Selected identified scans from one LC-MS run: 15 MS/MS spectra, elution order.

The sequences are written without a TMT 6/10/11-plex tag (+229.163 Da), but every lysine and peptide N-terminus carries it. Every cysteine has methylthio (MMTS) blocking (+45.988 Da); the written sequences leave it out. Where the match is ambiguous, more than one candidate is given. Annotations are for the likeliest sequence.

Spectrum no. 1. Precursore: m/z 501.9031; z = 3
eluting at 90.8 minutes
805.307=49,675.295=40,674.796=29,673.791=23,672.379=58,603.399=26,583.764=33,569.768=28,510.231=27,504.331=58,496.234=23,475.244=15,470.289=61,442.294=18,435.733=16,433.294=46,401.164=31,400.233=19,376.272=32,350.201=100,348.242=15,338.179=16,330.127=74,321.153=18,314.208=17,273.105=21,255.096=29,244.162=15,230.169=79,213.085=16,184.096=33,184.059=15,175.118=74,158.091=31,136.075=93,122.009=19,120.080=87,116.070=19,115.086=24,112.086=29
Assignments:
175.118 y_1
338.179 y_2
805.307 y_6
244.162 b_2^2+
350.201 b_4^2+
435.733 b_6^2+
510.231 b_7^2+
583.764 b_8^2+
158.091 y_1-NH3
321.153 y_2-NH3
470.289 b_2-NH3
213.085 internal PD
112.086 imm. R-NH3
120.080 imm. F
136.075 imm. Y
230.169 cleaved tag
Likeliest peptide: TRPDGNCFYR (prob. 99%)

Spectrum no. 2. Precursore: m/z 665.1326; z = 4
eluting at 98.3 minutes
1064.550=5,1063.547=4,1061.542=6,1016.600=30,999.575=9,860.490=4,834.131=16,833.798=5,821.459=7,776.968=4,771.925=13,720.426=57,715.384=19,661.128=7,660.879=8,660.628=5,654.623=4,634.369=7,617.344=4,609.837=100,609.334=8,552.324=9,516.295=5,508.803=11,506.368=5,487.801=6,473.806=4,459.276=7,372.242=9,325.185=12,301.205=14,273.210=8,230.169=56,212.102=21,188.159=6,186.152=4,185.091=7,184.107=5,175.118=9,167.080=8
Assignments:
175.118 y_1
1016.600 y_7
508.803 y_7^2+
720.426 y_11^2+
301.205 b_1
372.242 b_2
459.276 b_3
516.295 b_4
617.344 b_5
487.801 b_6^2+
552.324 b_7^2+
609.837 b_8^2+
715.384 b_10^2+
771.925 b_11^2+
821.459 b_12^2+
999.575 y_7-NH3
273.210 a_1
660.628 p-H2O^4+
660.879 p-NH3^4+
167.080 internal PS-H2O
184.107 internal PN-CO
185.091 internal PS
212.102 internal PN
325.185 internal PNL
230.169 cleaved tag
661.128 p-NH3^4+ isotope
Likeliest peptide: AASGTKEDPNLVPSVSNKR (prob. 99%)

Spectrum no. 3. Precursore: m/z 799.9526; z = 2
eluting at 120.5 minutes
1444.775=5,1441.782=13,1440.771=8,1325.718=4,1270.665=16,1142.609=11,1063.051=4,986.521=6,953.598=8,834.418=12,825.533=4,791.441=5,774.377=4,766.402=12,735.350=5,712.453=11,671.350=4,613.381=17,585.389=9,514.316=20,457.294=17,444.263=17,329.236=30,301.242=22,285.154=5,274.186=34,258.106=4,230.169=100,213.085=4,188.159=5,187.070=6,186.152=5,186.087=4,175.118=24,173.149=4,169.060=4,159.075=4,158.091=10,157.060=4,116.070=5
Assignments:
175.118 y_1
274.186 y_2
774.377 y_7
986.521 y_9
1142.609 y_11
1270.665 y_12
329.236 b_1
457.294 b_2
514.316 b_3
613.381 b_4
712.453 b_5
825.533 b_6
953.598 b_7
1325.718 b_11
158.091 y_1-NH3
301.242 a_1
585.389 a_4
791.441 p-NH3^2+
159.075 internal GE-CO
169.060 internal GE-H2O
186.087 internal QG
187.070 internal GE
285.154 internal QGV
230.169 cleaved tag
Likeliest peptide: VQGVVLQGGEEVR (prob. 99%)

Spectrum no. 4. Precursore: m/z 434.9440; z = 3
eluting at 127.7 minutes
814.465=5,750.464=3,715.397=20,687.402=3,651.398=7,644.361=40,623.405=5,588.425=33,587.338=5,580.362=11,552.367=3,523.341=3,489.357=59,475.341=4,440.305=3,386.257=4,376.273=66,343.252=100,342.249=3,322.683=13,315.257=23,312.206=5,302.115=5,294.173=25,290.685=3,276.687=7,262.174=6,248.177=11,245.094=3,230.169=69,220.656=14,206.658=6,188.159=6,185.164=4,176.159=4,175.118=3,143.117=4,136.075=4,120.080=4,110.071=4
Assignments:
376.273 y_1
489.357 y_2
588.425 y_3
343.252 b_1
440.305 b_2
587.338 b_3
644.361 b_4
715.397 b_5
814.465 b_6
523.341 b_3-CH4SO
580.362 b_4-CH4SO
651.398 b_5-CH4SO
750.464 b_6-CH4SO
315.257 a_1
687.402 a_5
245.094 internal PM(ox)
302.115 internal PM(ox)G
230.169 cleaved tag
Likeliest peptide: LPM(ox)GAVIK (prob. 99%)

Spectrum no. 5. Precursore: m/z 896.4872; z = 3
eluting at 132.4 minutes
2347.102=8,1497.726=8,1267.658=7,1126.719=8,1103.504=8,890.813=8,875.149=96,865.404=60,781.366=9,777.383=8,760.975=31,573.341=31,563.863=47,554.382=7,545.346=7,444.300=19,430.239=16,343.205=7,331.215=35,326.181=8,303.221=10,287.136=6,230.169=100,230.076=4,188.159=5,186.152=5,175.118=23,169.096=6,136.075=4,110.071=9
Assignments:
175.118 y_1
343.205 y_3
430.239 y_4
781.366 y_14^2+
331.215 b_1
444.300 b_2
573.341 b_3
1126.719 b_6
563.863 b_6^2+
760.975 b_10^2+
326.181 y_3-NH3
777.383 y_7-CH4SO
1103.504 y_10-CH4SO
1497.726 y_14-CH4SO
303.221 a_1
545.346 a_3
875.149 p-CH4SO^3+
890.813 p-NH3^3+
169.096 internal PA
230.076 internal ND
554.382 internal PVK
136.075 imm. Y
230.169 cleaved tag
Likeliest peptide: TLEPVKPPTVPNDYM(ox)TSPAR (prob. 90%)

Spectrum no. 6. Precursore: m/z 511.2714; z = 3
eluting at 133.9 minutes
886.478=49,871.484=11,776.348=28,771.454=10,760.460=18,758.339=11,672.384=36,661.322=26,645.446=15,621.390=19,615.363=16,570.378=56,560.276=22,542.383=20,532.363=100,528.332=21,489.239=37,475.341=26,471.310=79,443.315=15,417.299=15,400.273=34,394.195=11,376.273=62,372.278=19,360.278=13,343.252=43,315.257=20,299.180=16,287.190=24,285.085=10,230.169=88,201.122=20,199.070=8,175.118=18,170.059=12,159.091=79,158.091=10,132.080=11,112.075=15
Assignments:
175.118 y_1
489.239 y_4
560.276 y_5
661.322 y_6
776.348 y_7
343.252 b_1
471.310 b_2
570.378 b_3
871.484 b_5
158.091 y_1-NH3
758.339 y_7-H2O
315.257 a_1
443.315 a_2
542.383 a_3
159.091 imm. W
230.169 cleaved tag
Likeliest peptide: LQVWDTAGQER (prob. 99%)
Looks chimeric with: GLQSGVDIGVK [z=3] - y_1 376.273, b_2 400.273, y_2 475.341, b_3 528.332, y_3 532.363, b_4 615.363, y_4 645.446, b_5 672.384, b_6 771.454, b_7 886.478

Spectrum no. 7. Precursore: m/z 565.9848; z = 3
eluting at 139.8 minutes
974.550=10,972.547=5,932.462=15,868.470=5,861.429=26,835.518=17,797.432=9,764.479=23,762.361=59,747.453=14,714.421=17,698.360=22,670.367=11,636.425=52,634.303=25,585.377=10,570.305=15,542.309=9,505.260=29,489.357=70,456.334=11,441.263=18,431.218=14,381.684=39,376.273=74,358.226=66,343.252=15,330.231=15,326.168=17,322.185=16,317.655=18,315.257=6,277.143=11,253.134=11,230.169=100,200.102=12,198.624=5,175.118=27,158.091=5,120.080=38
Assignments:
376.273 y_1
489.357 y_2
636.425 y_3
764.479 y_4
835.518 y_5
358.226 b_1
505.260 b_2
634.303 b_3
762.361 b_4
861.429 b_5
932.462 b_6
747.453 y_4-NH3
441.263 b_2-CH4SO
570.305 b_3-CH4SO
698.360 b_4-CH4SO
797.432 b_5-CH4SO
868.470 b_6-CH4SO
330.231 a_1
200.102 internal AQ
120.080 imm. F
230.169 cleaved tag
Likeliest peptide: QM(ox)EQVAQFLK (prob. 99%)

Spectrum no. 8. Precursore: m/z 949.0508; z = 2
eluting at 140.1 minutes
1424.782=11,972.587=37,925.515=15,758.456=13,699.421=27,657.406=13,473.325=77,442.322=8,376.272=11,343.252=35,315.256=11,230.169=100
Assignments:
376.272 y_1
473.325 y_2
699.421 y_4
925.515 y_6
343.252 b_1
442.322 b_2
657.406 b_4
758.456 b_5
972.587 b_7
1424.782 b_11
315.256 a_1
230.169 cleaved tag
Likeliest peptide: LVNTTITPEPEPK (prob. 99%)

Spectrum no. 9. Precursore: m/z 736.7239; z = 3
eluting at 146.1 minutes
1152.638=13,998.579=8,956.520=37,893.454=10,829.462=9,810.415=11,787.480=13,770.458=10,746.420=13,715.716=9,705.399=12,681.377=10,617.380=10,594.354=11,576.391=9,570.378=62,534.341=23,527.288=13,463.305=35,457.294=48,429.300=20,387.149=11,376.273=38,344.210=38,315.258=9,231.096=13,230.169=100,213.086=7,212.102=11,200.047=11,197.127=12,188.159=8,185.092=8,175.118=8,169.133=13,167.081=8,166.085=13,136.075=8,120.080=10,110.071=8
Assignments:
376.273 y_1
463.305 y_2
534.341 y_3
681.377 y_4
810.415 y_5
344.210 b_1
457.294 b_2
570.378 b_3
956.520 b_7
1152.638 b_9
617.380 y_4-CH4SO
746.420 y_5-CH4SO
893.454 y_6-CH4SO
429.300 a_2
167.081 internal PS-H2O
169.133 internal PV-CO
185.092 internal PS
197.127 internal PV
213.086 internal DP
387.149 internal PSSD
230.169 cleaved tag
Likeliest peptide: NLLPSSDPVVM(ox)EM(ox)ASK (prob. 99%)

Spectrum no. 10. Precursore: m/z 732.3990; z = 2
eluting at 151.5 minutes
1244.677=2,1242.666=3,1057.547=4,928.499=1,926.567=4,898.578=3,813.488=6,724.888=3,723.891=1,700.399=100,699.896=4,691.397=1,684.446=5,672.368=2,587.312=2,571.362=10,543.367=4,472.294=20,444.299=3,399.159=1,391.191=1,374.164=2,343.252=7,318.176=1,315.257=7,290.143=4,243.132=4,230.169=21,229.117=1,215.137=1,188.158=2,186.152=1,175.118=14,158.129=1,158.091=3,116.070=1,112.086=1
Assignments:
175.118 y_1
290.143 y_2
391.191 y_3
343.252 b_1
472.294 b_2
571.362 b_3
684.446 b_4
813.488 b_5
926.567 b_6
158.091 y_1-NH3
374.164 y_3-NH3
587.312 y_5-CH4SO
928.499 y_8-CH4SO
1057.547 y_9-CH4SO
315.257 a_1
444.299 a_2
543.367 a_3
898.578 a_6
700.399 p-CH4SO^2+
723.891 p-NH3^2+
112.086 imm. R-NH3
230.169 cleaved tag
Likeliest peptide: IEVIEIM(ox)TDR (prob. 99%)

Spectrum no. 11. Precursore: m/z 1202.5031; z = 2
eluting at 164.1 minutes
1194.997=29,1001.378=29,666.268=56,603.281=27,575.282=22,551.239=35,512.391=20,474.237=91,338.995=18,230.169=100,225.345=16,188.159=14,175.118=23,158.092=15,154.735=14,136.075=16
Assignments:
175.118 y_1
551.239 y_5
666.268 y_6
1001.378 y_9
474.237 b_2
603.281 b_3
158.092 y_1-NH3
575.282 a_3
136.075 imm. Y
230.169 cleaved tag
Likeliest peptide: EDEEESLNEVGYDDIGGCR (prob. 90%)

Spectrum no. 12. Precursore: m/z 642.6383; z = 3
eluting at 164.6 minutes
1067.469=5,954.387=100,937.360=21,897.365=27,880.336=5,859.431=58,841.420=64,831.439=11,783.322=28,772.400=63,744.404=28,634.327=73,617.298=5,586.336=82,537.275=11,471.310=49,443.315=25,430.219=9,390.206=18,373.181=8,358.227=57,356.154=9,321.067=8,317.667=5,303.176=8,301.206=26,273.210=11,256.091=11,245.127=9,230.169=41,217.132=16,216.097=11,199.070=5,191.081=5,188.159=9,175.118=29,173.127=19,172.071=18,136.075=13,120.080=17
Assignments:
175.118 y_1
303.176 y_2
390.206 y_3
537.275 y_4
634.327 y_5
317.667 y_5^2+
783.322 y_6
897.365 y_7
954.387 y_8
1067.469 y_9
301.206 b_1
358.227 b_2
471.310 b_3
586.336 b_4
772.400 b_6
859.431 b_7
373.181 y_3-NH3
617.298 y_5-NH3
880.336 y_7-NH3
937.360 y_8-NH3
841.420 b_7-H2O
273.210 a_1
443.315 a_3
744.404 a_6
831.439 a_7
172.071 internal GN
216.097 internal SQ
217.132 internal PF-CO
245.127 internal PF
321.067 internal GNC
120.080 imm. F
230.169 cleaved tag
Likeliest peptide: AGIDGESIGNCPFSQR (prob. 99%)

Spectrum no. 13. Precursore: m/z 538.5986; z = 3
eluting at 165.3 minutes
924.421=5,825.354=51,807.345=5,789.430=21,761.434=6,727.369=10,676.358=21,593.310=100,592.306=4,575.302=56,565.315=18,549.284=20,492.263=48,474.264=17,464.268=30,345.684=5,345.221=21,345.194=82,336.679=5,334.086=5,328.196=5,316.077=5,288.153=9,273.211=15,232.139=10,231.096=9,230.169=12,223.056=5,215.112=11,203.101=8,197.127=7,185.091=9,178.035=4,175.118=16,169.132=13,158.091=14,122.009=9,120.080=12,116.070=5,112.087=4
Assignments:
175.118 y_1
232.139 y_2
345.221 y_3
474.264 y_4
676.358 y_6
825.354 y_7
924.421 y_8
345.194 b_1
492.263 b_2
593.310 b_3
789.430 b_5
158.091 y_1-NH3
215.112 y_2-NH3
328.196 y_3-NH3
807.345 y_7-H2O
575.302 b_3-H2O
464.268 a_2
565.315 a_3
761.434 a_5
169.132 internal PV-CO
185.091 internal TT-H2O
197.127 internal PV
203.101 internal TT
231.096 internal TE
112.087 imm. R-NH3
120.080 imm. F
230.169 cleaved tag
Likeliest peptide: DFTPVCTTELGR (prob. 99%)

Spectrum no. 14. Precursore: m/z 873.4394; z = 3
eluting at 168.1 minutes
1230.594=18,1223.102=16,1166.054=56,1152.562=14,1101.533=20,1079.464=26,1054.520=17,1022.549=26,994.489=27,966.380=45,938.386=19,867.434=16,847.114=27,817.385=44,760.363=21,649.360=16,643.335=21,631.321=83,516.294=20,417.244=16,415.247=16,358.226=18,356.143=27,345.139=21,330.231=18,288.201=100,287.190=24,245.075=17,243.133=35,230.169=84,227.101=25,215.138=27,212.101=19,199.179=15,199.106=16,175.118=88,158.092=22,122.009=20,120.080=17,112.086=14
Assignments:
175.118 y_1
288.201 y_2
417.244 y_3
643.335 y_5
649.360 y_11^2+
994.489 y_17^2+
287.190 b_1
358.226 b_2
415.247 b_3
516.294 b_4
631.321 b_5
760.363 b_6
817.385 b_7
966.380 b_8
1079.464 b_9
1101.533 b_19^2+
1166.054 b_20^2+
158.092 y_1-NH3
1054.520 y_9-NH3
330.231 a_2
938.386 a_8
867.434 p-H2O^3+
199.106 internal PE-CO
212.101 internal NP
215.138 internal IE-CO
227.101 internal PE
243.133 internal IE
245.075 internal DE
345.139 internal AGTD
356.143 internal PEE
112.086 imm. R-NH3
230.169 cleaved tag
Likeliest peptide: GAGTDEGCLIEILASRNPEEIR (prob. 99%)

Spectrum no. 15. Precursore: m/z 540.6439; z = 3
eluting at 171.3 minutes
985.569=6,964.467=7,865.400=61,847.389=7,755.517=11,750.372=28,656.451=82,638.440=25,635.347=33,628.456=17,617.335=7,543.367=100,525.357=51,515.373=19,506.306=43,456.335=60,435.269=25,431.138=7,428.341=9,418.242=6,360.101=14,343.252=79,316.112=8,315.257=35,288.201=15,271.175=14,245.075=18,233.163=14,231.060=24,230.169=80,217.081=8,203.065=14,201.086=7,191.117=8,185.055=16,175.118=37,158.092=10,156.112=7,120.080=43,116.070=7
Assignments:
175.118 y_1
288.201 y_2
435.269 y_3
506.306 y_4
635.347 y_5
750.372 y_6
865.400 y_7
964.467 y_8
343.252 b_1
456.335 b_2
543.367 b_3
656.451 b_4
755.517 b_5
985.569 b_7
158.092 y_1-NH3
271.175 y_2-NH3
418.242 y_3-NH3
617.335 y_5-H2O
847.389 y_7-H2O
525.357 b_3-H2O
638.440 b_4-H2O
315.257 a_1
428.341 a_2
515.373 a_3
628.456 a_4
201.086 internal EA
203.065 internal DD-CO
217.081 internal DE-CO
231.060 internal DD
245.075 internal DE
316.112 internal DEA
360.101 internal DDE
431.138 internal DDEA
120.080 imm. F
230.169 cleaved tag
Likeliest peptide: LLSLVDDEAFIR (prob. 99%)

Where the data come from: Species listed for the study: Mus musculus and Rattus norvegicus. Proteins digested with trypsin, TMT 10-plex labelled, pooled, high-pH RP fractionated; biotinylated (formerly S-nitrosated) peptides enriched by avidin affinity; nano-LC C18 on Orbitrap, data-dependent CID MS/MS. For digestion, trypsin was used. Instrument: Q Exactive HF.